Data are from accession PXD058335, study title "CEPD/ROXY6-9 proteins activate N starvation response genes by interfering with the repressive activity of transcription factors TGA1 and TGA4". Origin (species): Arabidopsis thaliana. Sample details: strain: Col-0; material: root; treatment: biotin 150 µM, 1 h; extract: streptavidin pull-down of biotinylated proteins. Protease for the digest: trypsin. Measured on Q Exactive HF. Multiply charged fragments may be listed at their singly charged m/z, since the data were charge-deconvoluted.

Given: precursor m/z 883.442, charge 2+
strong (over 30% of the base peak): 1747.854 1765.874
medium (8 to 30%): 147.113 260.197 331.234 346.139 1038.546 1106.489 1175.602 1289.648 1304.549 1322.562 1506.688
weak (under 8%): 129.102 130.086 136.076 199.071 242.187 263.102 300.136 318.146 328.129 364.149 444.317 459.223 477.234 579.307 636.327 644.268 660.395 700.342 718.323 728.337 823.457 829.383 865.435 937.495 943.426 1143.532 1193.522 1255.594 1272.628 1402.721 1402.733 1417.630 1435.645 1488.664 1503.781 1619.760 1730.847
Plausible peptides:
#1 FS(+27.99)TLNHTNYSELALK (prob. 0.50)
#2 (+27.99)-FSTLNHTNYSELALK (prob. 0.35)
Too few site-determining ions to place the modification firmly.
Peak annotations (first sequence): 129.102 y1-H2O | 130.086 y1-NH3 | 136.076 imm. Y | 147.113 y1 | 242.187 y2-H2O | 260.197 y2 | 263.102 b2 | 331.234 y3 | 346.139 b3-H2O | 364.149 b3 | 444.317 y4 | 459.223 b4-H2O | 477.234 b4 | 579.307 y10-H2O^2 | 636.327 y11-H2O^2 | 660.395 y6 | 700.342 a6 | 718.323 b12^2 | 728.337 b6 | 823.457 y7 | 829.383 b7 | 937.495 y8 | 943.426 b8 | 1038.546 y9 | 1106.489 b9 | 1175.602 y10 | 1193.522 b10 | 1272.628 y11-NH3 | 1289.648 y11 | 1304.549 b11-H2O | 1322.562 b11 | 1402.733 y12 | 1417.630 b12-H2O | 1435.645 b12 | 1488.664 b13-H2O | 1503.781 y13 | 1506.688 b13 | 1619.760 b14 | 1765.874 p